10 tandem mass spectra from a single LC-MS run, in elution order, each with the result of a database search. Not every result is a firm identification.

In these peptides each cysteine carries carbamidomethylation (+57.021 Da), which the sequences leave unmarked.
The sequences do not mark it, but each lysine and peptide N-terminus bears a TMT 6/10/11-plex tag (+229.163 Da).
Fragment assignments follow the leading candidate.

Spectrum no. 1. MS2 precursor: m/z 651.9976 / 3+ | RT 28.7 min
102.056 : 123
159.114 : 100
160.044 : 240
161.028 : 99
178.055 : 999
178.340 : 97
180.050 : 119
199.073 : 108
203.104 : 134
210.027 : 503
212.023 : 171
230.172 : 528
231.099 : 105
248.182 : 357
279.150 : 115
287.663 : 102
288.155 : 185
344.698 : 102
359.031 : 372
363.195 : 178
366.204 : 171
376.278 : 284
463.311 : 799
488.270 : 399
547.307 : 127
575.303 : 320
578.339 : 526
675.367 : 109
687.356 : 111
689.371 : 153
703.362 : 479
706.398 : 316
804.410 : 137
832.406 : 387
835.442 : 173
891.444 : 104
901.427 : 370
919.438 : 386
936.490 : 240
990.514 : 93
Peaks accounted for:
m/z 463.311: y2
m/z 230.172: cleaved tag
m/z 578.339: y3
m/z 703.362: b5
m/z 488.270: b3
m/z 832.406: b6
m/z 919.438: b7
m/z 901.427: b7-H2O
m/z 575.303: b4
m/z 706.398: y4
m/z 376.278: y1
m/z 936.490: y6
m/z 288.155: internal SVT
m/z 835.442: y5
m/z 689.371: y4-NH3
m/z 804.410: a6
m/z 203.104: internal TE-CO
m/z 547.307: a4
m/z 102.056: Imm-E
m/z 675.367: a5
m/z 231.099: internal TE
m/z 891.444: a7
m/z 344.698: y4-H2O 2+
Rank 1: SGNSQESVTEQDSK
Probability: 99%
Order taken from the database: S1-N3

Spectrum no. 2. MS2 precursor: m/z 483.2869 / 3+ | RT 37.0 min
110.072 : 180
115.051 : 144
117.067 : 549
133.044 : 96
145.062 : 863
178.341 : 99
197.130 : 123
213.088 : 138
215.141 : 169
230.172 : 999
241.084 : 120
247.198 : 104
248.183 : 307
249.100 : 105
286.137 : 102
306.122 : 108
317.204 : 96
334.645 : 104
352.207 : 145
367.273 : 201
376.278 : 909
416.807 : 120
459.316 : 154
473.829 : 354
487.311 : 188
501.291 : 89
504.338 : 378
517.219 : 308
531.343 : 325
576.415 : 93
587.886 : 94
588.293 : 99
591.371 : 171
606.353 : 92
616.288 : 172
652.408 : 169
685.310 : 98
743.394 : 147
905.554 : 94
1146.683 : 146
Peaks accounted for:
m/z 230.172: cleaved tag
m/z 376.278: y1
m/z 504.338: y2
m/z 487.311: y2-NH3
m/z 591.371: y3
m/z 743.394: b6
m/z 317.204: b1
m/z 501.291: b3
Rank 1: SPSANGLSQK isolated at M+1
Probability: 90%
Species: Homo sapiens
Order taken from the database: P2-S3, A4-G6

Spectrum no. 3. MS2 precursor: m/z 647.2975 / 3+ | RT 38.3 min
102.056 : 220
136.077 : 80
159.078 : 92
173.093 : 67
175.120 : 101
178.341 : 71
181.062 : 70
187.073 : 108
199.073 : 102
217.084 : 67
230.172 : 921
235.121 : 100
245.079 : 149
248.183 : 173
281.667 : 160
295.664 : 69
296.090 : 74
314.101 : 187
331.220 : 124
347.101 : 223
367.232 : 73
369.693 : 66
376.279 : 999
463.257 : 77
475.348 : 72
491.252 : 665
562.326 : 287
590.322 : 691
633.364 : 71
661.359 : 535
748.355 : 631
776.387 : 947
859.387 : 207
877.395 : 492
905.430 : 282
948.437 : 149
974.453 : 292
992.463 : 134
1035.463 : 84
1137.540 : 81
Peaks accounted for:
m/z 376.279: y1
m/z 776.387: b5
m/z 230.172: cleaved tag
m/z 590.322: b3
m/z 491.252: b2
m/z 748.355: y4
m/z 661.359: b4
m/z 877.395: y5
m/z 974.453: b7-H2O
m/z 562.326: a3
m/z 905.430: b6
m/z 102.056: Imm-E
m/z 859.387: y5-H2O
m/z 948.437: y6
m/z 245.079: internal DE
m/z 992.463: b7
m/z 331.220: b1
m/z 187.073: internal AD
m/z 199.073: internal ES-H2O
m/z 159.078: internal SA
m/z 1035.463: y7
m/z 463.257: a2
m/z 633.364: a4
m/z 217.084: internal ES
Rank 1: TCVADESAEN[-17.0265]CDK
Probability: 75%

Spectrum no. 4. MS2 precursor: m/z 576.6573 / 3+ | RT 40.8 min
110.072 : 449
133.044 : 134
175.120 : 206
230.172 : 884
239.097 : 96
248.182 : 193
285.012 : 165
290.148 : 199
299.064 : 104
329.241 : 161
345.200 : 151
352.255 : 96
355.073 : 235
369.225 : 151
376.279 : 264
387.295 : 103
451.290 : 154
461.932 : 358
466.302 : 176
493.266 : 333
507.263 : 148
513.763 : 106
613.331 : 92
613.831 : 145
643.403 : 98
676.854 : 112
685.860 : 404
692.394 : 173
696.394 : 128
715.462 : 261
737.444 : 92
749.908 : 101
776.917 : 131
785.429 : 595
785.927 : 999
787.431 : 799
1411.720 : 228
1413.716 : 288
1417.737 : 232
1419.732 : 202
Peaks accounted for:
m/z 230.172: cleaved tag
m/z 461.932: y7 3+
m/z 376.279: y1
m/z 715.462: y4
m/z 692.394: y7 2+
m/z 345.200: b1
m/z 507.263: b4 2+
m/z 133.044: Imm-C(cam)
m/z 676.854: b7 2+
m/z 513.763: y6 2+
Rank 1: DKCEPLEK with a sodium ion in place of a proton (+21.982 Da); the site is not settled
Probability: 40%

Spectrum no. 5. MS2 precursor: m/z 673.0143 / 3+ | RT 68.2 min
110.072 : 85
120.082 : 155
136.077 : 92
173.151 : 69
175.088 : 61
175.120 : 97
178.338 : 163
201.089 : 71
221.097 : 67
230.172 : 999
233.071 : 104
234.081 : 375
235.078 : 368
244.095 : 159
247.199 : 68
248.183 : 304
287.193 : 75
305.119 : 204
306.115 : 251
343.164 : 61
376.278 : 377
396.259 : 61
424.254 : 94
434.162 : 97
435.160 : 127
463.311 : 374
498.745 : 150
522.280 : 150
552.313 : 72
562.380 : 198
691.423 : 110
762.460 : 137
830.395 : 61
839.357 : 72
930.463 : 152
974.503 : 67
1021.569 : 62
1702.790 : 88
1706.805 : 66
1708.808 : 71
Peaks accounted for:
m/z 230.172: cleaved tag
m/z 376.278: y1
m/z 120.082: Imm-F
m/z 522.280: b7 2+
m/z 424.254: b2
m/z 136.077: Imm-Y
m/z 110.072: Imm-H
m/z 287.193: b1
m/z 552.313: b3
m/z 974.503: y6
m/z 396.259: a2
Rank 1: GHQLQLDYFGACK, carrying a sodium ion in place of a proton (+21.982 Da) at an undetermined site
Probability: 40%

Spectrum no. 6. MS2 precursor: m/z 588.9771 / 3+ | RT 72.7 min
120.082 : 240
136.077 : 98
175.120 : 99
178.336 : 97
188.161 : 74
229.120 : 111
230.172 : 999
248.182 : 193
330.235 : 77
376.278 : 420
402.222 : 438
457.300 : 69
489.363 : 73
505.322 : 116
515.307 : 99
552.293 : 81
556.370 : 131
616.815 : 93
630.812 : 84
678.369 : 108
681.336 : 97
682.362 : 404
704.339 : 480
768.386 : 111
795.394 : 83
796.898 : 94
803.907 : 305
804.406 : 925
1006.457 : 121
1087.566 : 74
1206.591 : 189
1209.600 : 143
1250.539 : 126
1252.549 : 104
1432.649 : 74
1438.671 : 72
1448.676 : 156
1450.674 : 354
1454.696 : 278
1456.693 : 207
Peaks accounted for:
m/z 230.172: cleaved tag
m/z 402.222: b2
m/z 376.278: y1
m/z 682.362: y9 2+
m/z 120.082: Imm-F
m/z 505.322: y2
m/z 678.369: b4
m/z 515.307: b3
m/z 136.077: Imm-Y
m/z 616.815: y8-H2O 2+
m/z 1087.566: y7
Rank 1: GDLYFANVEEK + a sodium ion in place of a proton (+21.982 Da) (site open)
Probability: 90%

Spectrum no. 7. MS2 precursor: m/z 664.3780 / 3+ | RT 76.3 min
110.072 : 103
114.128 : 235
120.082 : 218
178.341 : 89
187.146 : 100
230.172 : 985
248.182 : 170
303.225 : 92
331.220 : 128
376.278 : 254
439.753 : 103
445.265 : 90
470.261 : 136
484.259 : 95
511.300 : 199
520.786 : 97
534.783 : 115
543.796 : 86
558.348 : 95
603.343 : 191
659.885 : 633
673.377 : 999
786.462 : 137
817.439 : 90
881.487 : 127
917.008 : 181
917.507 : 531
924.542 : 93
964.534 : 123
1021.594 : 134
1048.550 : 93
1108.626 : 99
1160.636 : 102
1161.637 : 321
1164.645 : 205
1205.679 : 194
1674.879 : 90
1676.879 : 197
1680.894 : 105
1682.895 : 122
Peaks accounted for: -
Rank 1: unassigned

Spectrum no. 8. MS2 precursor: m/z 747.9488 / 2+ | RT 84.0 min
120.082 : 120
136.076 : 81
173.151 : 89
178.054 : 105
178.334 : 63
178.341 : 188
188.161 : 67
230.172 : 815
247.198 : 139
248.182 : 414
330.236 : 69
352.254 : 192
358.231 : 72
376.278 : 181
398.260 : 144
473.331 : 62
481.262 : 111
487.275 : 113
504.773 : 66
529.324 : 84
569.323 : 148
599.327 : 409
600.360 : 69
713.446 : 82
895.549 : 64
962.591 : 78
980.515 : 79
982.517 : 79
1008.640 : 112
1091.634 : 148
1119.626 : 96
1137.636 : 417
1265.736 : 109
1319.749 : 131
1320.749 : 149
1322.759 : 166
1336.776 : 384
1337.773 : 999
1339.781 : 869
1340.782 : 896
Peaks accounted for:
m/z 230.172: cleaved tag
m/z 376.278: y1
m/z 1091.634: a8
m/z 487.275: b2
m/z 1008.640: y7
m/z 1119.626: b8
m/z 713.446: b4
m/z 358.231: b1
m/z 330.236: a1
m/z 600.360: b3
m/z 895.549: y6
Rank 1: QEILAALEK + a sodium ion in place of a proton (+21.982 Da) (site open)
Probability: 40%

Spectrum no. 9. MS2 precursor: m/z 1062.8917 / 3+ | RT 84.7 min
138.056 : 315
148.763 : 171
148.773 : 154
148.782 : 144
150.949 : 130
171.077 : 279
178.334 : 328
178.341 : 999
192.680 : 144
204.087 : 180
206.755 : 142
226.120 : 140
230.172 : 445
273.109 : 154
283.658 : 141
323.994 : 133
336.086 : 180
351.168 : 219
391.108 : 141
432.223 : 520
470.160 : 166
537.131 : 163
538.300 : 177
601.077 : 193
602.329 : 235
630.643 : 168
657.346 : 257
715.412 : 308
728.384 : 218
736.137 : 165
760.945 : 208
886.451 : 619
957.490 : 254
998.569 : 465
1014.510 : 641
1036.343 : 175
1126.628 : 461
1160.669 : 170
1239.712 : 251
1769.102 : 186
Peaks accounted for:
m/z 1014.510: b10
m/z 886.451: b8
m/z 432.223: y4
m/z 998.569: y10
m/z 1126.628: y12
m/z 230.172: cleaved tag
m/z 715.412: y7
m/z 171.077: internal P[+15.9949]G
m/z 657.346: b5
m/z 957.490: b9
m/z 1239.712: y13
m/z 602.329: y6
m/z 728.384: b6
m/z 226.120: internal PQ
Rank 1: GPSGEAGTAGPP[+15.9949]GTP[+15.9949]GPQGLLGAP[+15.9949]GILGLP[+15.9949]GSR
Probability: 30%

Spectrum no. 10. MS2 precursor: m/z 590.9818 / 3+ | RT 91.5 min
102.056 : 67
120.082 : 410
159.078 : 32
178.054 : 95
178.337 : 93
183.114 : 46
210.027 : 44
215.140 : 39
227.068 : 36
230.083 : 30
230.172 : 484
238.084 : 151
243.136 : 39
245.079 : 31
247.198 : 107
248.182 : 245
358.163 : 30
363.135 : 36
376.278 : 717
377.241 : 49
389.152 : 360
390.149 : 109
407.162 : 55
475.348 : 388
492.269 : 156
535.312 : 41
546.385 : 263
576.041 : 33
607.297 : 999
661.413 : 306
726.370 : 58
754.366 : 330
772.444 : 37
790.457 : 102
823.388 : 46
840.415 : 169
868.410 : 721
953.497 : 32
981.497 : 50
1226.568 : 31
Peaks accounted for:
m/z 607.297: b3
m/z 868.410: b5
m/z 376.278: y1
m/z 230.172: cleaved tag
m/z 120.082: Imm-F
m/z 475.348: y2
m/z 754.366: b4
m/z 661.413: y4
m/z 546.385: y3
m/z 840.415: a5
m/z 492.269: b2
m/z 790.457: y5
m/z 102.056: Imm-E
m/z 726.370: a4
m/z 981.497: b6
m/z 377.241: b1
m/z 243.136: internal LE
m/z 215.140: internal LE-CO
m/z 772.444: y5-H2O
m/z 227.068: internal ED-H2O
m/z 953.497: a6
m/z 245.079: internal ED
m/z 358.163: internal LED
Rank 1: FDDFNLEDAVK
Probability: 99%
Species: Homo sapiens
Order taken from the database: none

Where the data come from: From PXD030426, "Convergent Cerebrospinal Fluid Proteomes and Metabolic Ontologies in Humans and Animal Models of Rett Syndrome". Organisms in this study: Homo sapiens and Rattus norvegicus. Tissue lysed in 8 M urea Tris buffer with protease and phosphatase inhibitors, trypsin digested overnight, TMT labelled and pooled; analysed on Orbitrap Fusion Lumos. Digest: trypsin. Measured on Orbitrap Fusion Lumos (HCD).